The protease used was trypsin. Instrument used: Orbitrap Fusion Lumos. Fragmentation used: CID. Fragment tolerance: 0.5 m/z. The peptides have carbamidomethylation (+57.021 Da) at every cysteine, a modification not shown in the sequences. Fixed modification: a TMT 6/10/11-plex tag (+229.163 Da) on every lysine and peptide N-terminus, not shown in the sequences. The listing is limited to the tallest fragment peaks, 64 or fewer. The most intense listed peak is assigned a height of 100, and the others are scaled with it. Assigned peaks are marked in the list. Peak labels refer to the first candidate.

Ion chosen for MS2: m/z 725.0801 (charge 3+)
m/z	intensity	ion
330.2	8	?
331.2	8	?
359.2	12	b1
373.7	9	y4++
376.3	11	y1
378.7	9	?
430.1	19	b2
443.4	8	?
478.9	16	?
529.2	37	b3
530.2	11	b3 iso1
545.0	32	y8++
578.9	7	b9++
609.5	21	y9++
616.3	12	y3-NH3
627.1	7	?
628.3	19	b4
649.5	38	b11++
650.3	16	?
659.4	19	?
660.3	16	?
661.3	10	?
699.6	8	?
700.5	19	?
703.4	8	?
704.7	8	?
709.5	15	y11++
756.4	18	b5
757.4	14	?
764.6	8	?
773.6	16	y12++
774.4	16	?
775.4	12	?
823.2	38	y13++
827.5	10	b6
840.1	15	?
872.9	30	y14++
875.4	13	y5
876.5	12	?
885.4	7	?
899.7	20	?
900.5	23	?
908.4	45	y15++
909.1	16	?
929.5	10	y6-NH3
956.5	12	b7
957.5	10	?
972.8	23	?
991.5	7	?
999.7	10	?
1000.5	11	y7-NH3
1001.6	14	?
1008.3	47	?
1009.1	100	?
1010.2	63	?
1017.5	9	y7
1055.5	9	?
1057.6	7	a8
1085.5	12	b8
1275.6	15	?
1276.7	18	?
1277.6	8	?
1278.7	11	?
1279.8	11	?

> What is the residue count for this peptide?
The peptide is 16 residues long.

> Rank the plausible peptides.
EAVVQAEEAAAEITRK (prob. 0.99)

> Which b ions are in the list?
b1, b2, b3, b4, b5, b6, b7, b8, b9 and b11.